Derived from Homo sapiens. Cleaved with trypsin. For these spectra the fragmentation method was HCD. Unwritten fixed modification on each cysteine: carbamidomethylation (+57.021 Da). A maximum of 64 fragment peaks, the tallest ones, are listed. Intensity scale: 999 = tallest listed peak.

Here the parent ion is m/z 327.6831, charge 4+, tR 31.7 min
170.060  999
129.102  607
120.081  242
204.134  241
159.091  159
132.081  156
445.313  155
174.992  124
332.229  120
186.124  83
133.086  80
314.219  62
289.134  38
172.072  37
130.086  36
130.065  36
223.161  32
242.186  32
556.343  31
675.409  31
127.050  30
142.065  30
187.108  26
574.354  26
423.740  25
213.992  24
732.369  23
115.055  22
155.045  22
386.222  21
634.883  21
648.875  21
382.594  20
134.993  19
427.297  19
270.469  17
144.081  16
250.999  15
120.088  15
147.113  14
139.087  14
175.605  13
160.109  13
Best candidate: WFKGNTELKGK, very strong
Modifications: none
Elemental formula: C61H94N16O16
Calculated monoisotopic mass: 1306.7034 Da
Precursor error: -0.1 ppm
Bond coverage: 7 of 10
Neutral mass: 1306.703 Da
Residues the ladder does not order: W1-K3, G4-N5
Peak annotations: immonium F 120.081 | y_1-H2O 129.102 | y_1-NH3 130.086 | y_1 147.113 | immonium W 159.091 | y_2-H2O 186.124 | y_2-NH3 187.108 | y_2 204.134 | y_4++ 223.161 | y_3-H2O 314.219 | y_3 332.229 | y_7-H2O++ 386.222 | y_8++ 423.740 | y_4 445.313 | y_5-H2O 556.343 | y_5 574.354 | y_6 675.409